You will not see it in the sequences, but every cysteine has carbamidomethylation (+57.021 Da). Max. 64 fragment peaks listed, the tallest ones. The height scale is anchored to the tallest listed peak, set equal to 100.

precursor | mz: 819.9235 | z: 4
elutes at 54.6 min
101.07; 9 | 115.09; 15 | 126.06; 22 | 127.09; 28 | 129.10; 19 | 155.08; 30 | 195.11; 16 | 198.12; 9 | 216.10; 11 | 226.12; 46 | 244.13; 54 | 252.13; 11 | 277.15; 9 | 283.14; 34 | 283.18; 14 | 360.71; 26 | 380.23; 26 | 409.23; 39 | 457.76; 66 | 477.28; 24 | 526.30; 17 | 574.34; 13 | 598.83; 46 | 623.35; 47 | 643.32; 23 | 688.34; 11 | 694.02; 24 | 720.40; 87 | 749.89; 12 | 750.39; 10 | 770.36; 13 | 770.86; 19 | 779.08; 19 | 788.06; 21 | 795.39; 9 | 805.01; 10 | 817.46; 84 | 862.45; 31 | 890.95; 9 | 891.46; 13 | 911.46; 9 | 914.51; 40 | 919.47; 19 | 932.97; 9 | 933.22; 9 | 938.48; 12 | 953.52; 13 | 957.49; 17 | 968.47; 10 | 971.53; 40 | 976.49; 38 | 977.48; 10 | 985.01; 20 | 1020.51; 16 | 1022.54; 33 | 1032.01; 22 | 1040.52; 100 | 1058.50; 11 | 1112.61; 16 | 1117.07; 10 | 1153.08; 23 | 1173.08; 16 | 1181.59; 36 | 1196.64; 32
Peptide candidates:
1) SRSPQSPPGKPQGPPPQGGNQPQGPPPPPGKPQ isolated at M+1	90%
PTMs: none; Organism: Homo sapiens; Neutral mass: 3275.665 Da (M+1 peak)
Identified fragments:
| m/z | ion |
|---|---|
| 244.13 | y2 |
| 526.30 | y5 |
| 623.35 | y6 |
| 720.40 | y7 |
| 360.71 | y7^2 |
| 817.46 | y8 |
| 409.23 | y8^2 |
| 914.51 | y9 |
| 457.76 | y9^2 |
| 971.53 | y10 |
| 1196.64 | y12 |
| 598.83 | y12^2 |
| 643.32 | b6 |
| 1022.54 | b10 |
| 749.89 | b15^2 |
| 862.45 | b17^2 |
| 919.47 | b19^2 |
| 976.49 | b20^2 |
| 1040.52 | b21^2 |
| 694.02 | b21^3 |
| 1153.08 | b23^2 |
| 1181.59 | b24^2 |
| 788.06 | b24^3 |
| 226.12 | y2-H2O |
| 1032.01 | b21-NH3^2 |
| 1173.08 | b24-NH3^2 |
| 127.09 | internal PG-CO |
| 155.08 | internal PG |
| 195.11 | internal PP |
| 216.10 | internal QS |
| 252.13 | internal PPG |
| 283.14 | internal PQG |
| 283.18 | internal PGK |
| 380.23 | internal PPGK |
| 477.28 | internal PPGKP |
| 574.34 | internal PPPPGK |
| 101.07 | immonium Q |

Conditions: Sample: Homo sapiens. Sample details: material: stimulated saliva; extract: LysC and trypsin digest; method: nano-LC C18 reversed phase, Q Exactive HF, top12 DDA HCD. Fragmentation mode: HCD.